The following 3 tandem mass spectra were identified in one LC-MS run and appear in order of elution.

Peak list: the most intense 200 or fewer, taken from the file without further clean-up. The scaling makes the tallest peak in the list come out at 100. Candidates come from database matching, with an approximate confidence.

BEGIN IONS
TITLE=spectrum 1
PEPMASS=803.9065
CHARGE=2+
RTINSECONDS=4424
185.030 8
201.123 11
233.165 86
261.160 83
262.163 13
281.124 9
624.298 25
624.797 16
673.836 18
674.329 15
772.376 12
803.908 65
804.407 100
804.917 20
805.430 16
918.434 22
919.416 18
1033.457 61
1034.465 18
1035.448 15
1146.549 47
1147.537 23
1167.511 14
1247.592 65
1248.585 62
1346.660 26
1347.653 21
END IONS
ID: LFVTLDENNREEK (90%)
Matched intensity: 83%
Organism: Bdellovibrio bacteriovorus
Peak annotations: 201.123 int VT | 233.165 a2 | 261.160 b2 | 262.163 b2+i | 624.298 y10^2 | 624.797 y10^2+i | 673.836 y11^2 | 803.908 parent^2 | 804.407 parent^2+i | 918.434 y7 | 1033.457 y8 | 1034.465 y8+i | 1146.549 y9 | 1247.592 y10 | 1248.585 y10+i | 1346.660 y11 | 1347.653 y11+i

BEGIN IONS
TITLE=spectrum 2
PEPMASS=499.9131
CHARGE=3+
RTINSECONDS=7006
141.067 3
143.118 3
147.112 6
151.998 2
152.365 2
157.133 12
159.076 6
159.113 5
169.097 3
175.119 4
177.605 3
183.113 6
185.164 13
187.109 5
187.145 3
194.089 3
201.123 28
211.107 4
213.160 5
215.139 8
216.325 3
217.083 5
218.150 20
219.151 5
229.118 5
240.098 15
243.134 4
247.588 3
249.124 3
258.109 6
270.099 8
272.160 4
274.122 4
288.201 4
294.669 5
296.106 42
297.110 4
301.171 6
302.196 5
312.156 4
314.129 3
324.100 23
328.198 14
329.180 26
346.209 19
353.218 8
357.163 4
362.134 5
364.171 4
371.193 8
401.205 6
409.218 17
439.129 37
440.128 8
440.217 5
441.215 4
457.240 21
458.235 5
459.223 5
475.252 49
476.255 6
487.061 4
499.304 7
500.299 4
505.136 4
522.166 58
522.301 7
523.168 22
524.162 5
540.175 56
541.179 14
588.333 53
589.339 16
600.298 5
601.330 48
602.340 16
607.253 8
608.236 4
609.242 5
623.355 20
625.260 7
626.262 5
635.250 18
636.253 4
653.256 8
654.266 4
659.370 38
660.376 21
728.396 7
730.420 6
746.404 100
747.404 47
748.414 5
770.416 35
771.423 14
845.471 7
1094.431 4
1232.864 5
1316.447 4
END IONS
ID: C[+57.0215]YDTIVSAIEQAK (99%)
Matched intensity: 72%
Organism: Bdellovibrio bacteriovorus
Peak annotations: 141.067 int SA-H2O | 147.112 y1 | 159.076 int SA | 159.113 int VS-CO | 169.097 int VS-H2O | 185.164 int IV-CO | 187.109 int VS | 187.145 int TI-CO | 201.123 y2-NH3 | 213.160 int IV | 215.139 int TI | 217.083 int DT | 218.150 y2 | 219.151 y2+i | 240.098 int EQ-H2O | 243.134 int IE | 258.109 int EQ | 272.160 int SAI | 294.669 y5^2 | 296.106 a2 | 297.110 a2+i | 324.100 b2 | 328.198 y3-H2O | 329.180 y3-NH3 | 346.209 y3 | 371.193 int IEQ | 401.205 int SAIE | 439.129 b3 | 440.128 b3+i | 457.240 y4-H2O | 475.252 y4 | 476.255 y4+i | 522.166 b4-H2O | 523.168 b4-H2O+i | 540.175 b4 | 541.179 b4+i | 588.333 y5 | 589.339 y5+i | 625.260 a5 | 626.262 a5+i | 635.250 b5-H2O | 636.253 b5-H2O+i | 653.256 b5 | 659.370 y6 | 660.376 y6+i | 728.396 y7-H2O | 746.404 y7 | 747.404 y7+i | 748.414 y7+2i | 845.471 y8

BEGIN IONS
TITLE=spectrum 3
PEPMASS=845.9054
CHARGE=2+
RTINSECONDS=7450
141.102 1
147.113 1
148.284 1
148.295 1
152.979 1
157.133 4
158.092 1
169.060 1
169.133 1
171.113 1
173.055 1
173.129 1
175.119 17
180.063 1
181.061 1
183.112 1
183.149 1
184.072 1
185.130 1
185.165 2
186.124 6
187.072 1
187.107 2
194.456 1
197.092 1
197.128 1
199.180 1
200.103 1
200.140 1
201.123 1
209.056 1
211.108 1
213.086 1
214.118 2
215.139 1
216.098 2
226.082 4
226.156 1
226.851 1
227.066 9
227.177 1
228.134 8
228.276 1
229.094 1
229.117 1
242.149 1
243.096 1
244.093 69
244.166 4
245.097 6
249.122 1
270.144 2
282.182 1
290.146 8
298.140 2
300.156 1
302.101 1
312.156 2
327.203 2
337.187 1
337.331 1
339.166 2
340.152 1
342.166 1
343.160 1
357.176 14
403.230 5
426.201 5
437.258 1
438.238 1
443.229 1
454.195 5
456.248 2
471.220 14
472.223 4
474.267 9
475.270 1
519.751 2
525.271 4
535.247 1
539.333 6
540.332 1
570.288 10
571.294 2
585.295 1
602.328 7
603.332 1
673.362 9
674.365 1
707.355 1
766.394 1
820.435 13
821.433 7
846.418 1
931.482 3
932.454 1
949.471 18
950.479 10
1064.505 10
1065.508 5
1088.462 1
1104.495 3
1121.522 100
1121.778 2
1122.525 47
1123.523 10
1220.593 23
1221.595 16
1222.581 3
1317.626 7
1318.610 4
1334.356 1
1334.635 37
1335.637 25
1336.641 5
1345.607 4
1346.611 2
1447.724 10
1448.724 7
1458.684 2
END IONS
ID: DQINVGDEFAQAIDR (99%)
Matched intensity: 85%
Organism: Bdellovibrio bacteriovorus
Peak annotations: 157.133 int AI-CO | 158.092 y1-NH3 | 173.055 int GD | 175.119 y1 | 185.130 int AI | 186.124 int NV-CO | 200.103 int AQ | 200.140 int IN-CO | 201.123 int ID-CO | 214.118 int NV | 216.098 a2 | 226.082 b2-H2O | 227.066 b2-NH3 | 228.134 int IN | 229.117 int ID | 242.149 int QI | 244.093 b2 | 245.097 b2+i | 290.146 y2 | 300.156 int AID | 302.101 int GDE | 327.203 int INV | 339.166 b3-H2O | 340.152 b3-NH3 | 357.176 b3 | 403.230 y3 | 454.195 b4-NH3 | 471.220 b4 | 472.223 b4+i | 474.267 y4 | 475.270 y4+i | 570.288 b5 | 571.294 b5+i | 585.295 y5-NH3 | 602.328 y5 | 603.332 y5+i | 673.362 y6 | 674.365 y6+i | 820.435 y7 | 821.433 y7+i | 932.454 y8-NH3 | 949.471 y8 | 950.479 y8+i | 1064.505 y9 | 1065.508 y9+i | 1104.495 y10-NH3 | 1121.522 y10 | 1122.525 y10+i | 1123.523 y10+2i | 1220.593 y11 | 1221.595 y11+i | 1334.635 y12 | 1335.637 y12+i | 1336.641 y12+2i | 1447.724 y13 | 1448.724 y13+i

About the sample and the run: Sample details: organism: Bdellovibrio bacteriovorus; material: cells; extract: whole cell extract; method: Q Exactive, HCD, 120 min gradient. The enzyme used for digestion was trypsin. Precursor fragmentation: HCD.